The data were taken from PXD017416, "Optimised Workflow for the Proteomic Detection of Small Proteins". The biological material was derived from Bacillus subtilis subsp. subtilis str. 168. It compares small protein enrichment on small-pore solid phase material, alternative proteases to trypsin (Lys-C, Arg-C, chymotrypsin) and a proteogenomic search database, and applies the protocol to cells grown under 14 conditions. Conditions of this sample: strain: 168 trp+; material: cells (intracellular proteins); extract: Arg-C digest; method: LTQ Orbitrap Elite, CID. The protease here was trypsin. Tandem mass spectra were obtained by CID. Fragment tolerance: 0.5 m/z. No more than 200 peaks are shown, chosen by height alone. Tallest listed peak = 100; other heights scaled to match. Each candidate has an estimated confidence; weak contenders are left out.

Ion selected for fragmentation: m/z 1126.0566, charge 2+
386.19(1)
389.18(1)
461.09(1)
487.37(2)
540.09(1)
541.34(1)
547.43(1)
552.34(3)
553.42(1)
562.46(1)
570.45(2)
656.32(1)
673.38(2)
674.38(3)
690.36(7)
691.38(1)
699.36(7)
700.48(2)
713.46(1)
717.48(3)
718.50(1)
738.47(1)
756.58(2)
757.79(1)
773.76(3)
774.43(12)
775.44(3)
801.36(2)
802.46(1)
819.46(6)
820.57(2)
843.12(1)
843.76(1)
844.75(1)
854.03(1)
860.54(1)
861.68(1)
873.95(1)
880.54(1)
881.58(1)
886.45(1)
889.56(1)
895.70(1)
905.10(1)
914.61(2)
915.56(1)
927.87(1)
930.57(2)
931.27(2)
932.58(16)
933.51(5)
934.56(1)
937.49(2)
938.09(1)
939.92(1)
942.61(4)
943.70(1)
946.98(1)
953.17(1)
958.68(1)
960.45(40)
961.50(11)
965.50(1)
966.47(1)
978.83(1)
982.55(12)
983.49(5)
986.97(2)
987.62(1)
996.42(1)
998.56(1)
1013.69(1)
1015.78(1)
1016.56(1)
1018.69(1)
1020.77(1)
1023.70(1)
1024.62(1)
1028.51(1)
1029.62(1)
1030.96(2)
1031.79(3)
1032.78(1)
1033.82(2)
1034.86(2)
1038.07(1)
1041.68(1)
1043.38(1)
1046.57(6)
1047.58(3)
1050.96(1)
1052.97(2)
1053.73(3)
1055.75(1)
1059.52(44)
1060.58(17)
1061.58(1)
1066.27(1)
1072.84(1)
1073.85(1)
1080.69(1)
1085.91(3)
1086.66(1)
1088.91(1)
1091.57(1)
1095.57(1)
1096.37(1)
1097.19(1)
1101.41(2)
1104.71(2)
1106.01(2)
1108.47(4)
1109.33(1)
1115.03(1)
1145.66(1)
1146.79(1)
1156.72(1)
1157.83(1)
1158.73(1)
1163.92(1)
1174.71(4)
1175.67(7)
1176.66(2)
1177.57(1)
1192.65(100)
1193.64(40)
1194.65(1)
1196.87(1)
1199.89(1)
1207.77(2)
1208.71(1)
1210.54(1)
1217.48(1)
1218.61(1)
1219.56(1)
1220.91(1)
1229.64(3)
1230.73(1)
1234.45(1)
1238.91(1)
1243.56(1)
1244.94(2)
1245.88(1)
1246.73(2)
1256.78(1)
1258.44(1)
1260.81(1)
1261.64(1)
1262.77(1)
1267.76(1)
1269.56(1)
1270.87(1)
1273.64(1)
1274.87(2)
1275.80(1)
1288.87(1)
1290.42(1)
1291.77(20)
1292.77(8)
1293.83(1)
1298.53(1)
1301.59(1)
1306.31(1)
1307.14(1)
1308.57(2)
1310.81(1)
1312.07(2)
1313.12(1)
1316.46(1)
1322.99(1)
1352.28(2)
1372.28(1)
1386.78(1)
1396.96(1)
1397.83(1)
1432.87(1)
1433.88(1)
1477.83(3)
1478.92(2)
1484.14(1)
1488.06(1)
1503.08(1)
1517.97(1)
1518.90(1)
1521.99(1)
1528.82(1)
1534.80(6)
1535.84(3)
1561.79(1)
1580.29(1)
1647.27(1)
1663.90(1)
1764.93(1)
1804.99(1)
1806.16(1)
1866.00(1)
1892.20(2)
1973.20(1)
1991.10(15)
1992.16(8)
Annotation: 690.36 (y6); 819.46 (y7 +E); 982.55 (y8 +Y); 1192.65 (y10 +PI); 1291.77 (y11 +V); 1477.83 (y12 +W); 1534.80 (y13 +G); 487.37 (b4); 717.48 (b6 +TE); 774.43 (b7 +G); 960.45 (b8 +W); 1059.52 (b9 +V); 1991.10 (b17); 1174.71 (y10-H2O); 1175.67 (y10-NH3); 570.45 (b5-H2O); 699.36 (b6-H2O); 756.58 (b7-H2O); 942.61 (b8-H2O); 932.58 (a8); 691.38 (y6+i); 700.48 (b6-H2O+i); 718.50 (b6+i); 775.44 (b7+i); 820.57 (y7+i); 943.70 (b8-H2O+i); 961.50 (b8+i); 983.49 (y8+i); 1060.58 (b9+i); 1176.66 (y10-NH3+i); 1193.64 (y10+i); 1292.77 (y11+i); 1478.92 (y12+i); 1535.84 (y13+i); 1992.16 (b17+i)
First choice: (+26.02)-IFVTTEGWVPIYEKDSVNQ
Probability correct: 90%
Mods: an acetaldehyde adduct on the N-terminus
Monoisotopic mass: 2250.1208 Da
Error: -9.9 ppm
Cleavages seen: 9 of 18
Protein match: Acireductone dioxygenase (mtnD, O31669)
Location: 160-178
Organism: Bacillus subtilis
Measured neutral mass: 2250.099 Da